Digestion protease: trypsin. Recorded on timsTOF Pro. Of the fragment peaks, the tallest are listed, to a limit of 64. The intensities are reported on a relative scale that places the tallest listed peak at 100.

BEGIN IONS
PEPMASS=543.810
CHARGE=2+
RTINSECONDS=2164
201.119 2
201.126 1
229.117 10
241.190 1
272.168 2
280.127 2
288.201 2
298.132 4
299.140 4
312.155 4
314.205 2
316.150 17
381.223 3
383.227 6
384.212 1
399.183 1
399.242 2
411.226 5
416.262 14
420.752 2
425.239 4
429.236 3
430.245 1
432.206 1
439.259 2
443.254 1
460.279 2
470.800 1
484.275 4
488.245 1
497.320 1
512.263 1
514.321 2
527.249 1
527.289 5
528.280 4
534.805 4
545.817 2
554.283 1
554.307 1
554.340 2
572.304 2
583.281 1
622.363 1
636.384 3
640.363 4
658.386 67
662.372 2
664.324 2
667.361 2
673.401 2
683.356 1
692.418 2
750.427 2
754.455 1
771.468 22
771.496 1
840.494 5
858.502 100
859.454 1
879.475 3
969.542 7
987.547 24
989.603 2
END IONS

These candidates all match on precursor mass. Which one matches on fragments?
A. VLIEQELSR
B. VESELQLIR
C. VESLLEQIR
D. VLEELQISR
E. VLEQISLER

Answer: C

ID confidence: 0.99
Assignments: 201.126 is a2 | 229.117 is b2 | 288.201 is y2 | 314.205 is int. SLL | 316.150 is b3 | 411.226 is b4-18 | 416.262 is y3 | 420.752 is y7-18^2+ | 429.236 is b4 | 484.275 is int. LLEQ | 527.289 is y4-18 | 528.280 is y4-17 | 534.805 is p-18^2+ | 658.386 is y5 | 754.455 is y6-17 | 771.468 is y6 | 840.494 is y7-18 | 858.502 is y7 | 969.542 is y8-18 | 987.547 is y8